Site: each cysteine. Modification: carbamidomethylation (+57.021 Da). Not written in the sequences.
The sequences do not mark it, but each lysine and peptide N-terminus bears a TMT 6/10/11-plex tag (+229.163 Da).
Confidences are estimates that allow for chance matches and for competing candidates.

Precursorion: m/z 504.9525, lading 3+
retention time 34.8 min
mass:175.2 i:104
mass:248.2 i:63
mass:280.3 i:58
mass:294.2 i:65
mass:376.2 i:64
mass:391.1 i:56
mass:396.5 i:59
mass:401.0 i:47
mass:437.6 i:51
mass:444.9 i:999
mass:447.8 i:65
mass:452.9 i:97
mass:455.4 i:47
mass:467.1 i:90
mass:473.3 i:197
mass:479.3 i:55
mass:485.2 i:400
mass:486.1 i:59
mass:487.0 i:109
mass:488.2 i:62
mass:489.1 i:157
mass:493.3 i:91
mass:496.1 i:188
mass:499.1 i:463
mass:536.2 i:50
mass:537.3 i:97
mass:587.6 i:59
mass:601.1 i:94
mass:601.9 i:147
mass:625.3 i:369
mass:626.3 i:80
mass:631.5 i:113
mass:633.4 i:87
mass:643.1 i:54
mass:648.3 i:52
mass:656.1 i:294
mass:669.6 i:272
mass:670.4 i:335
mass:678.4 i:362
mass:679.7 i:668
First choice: KWDGQQHR, probability 99%
Modifications: only the fixed ones
Calculated mass: 1511.8363 Da
Intensity explained: 40%
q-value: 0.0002
From protein: ATP-dependent RNA helicase DOB1 (PAPYR_3085, A0ABQ8UNS2)
Location: 462-469
Taxon: Paratrimastix pyriformis
Measured neutral mass: 1511.836 Da
Residues whose order the peaks leave open: W2-D3, Q6-H7
Annotated peaks: 175.2 (y1), 625.3 (y5), 587.6 (b1), 444.9 (b3^2+), 473.3 (b4^2+), 537.3 (b5^2+), 670.4 (b7^2+), 499.1 (precursor-H2O^3+), 626.3 (y5 M+1)

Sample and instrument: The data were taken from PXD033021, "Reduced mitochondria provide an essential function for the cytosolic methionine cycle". The sample material stems from Paratrimastix pyriformis. Experimental condition: material: cells; tmt channels: differential centrifugation subcellular fractions (LOPIT). Cleavage enzyme: trypsin. Note that the data were acquired on Orbitrap Fusion with CID fragmentation. Fragment m/z values are accurate only to about 0.5.